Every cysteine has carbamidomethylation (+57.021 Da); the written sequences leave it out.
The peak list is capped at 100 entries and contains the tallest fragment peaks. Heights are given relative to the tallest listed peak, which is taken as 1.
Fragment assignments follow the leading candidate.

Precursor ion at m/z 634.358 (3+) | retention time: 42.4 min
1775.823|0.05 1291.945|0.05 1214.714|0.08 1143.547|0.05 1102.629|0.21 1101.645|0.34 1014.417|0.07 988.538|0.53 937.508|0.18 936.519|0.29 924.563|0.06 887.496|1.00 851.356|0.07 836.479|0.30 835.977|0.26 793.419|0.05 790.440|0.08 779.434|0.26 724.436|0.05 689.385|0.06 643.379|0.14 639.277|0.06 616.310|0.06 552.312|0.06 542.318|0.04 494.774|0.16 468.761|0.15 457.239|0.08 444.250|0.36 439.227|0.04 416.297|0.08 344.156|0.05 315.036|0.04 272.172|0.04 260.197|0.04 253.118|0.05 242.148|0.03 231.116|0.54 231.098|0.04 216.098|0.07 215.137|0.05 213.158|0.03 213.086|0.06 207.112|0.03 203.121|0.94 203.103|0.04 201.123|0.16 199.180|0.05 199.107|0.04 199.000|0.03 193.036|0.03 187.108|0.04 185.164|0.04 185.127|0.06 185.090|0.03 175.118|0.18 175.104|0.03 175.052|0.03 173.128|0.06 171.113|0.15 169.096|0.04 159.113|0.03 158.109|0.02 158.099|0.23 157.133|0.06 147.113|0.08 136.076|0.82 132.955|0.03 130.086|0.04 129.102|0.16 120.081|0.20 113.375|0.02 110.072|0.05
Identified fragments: 157.133 (internal-AL-CO), 171.113 (internal-LG), 175.118 (y1+), 185.127 (internal-AL), 185.164 (internal-VL-CO), 199.107 (internal-TP), 203.121 (a2+), 213.158 (internal-VL), 215.137 (internal-LT), 216.098 (internal-SQ), 231.116 (b2+), 344.156 (internal-GSQA), 416.297 (y3+), 444.250 (y8++), 494.774 (y9++), 542.318 (y10-H2O++), 616.310 (b6+), 643.379 (y12++), 689.385 (y6+), 779.434 (y15++), 790.440 (y7+), 835.977 (y16++), 836.479 (y16++ 13C), 887.496 (y8+), 988.538 (y9+), 1214.714 (y11+)
What it could be:
  MVLGSQALLTPTSADKLR, 99%
PTMs: none
Formula: C82H145N23O26S
Calculated monoisotopic mass: 1900.0452 Da
Explained intensity: 56%
Backbone bonds with an ion: 10 of 17
Protein: 2-hydroxyacyl-CoA lyase 2 (ILVBL, A1L0T0)
Species: Homo sapiens

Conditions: The sample analysed here came from Homo sapiens. MS2 fragmentation method: HCD.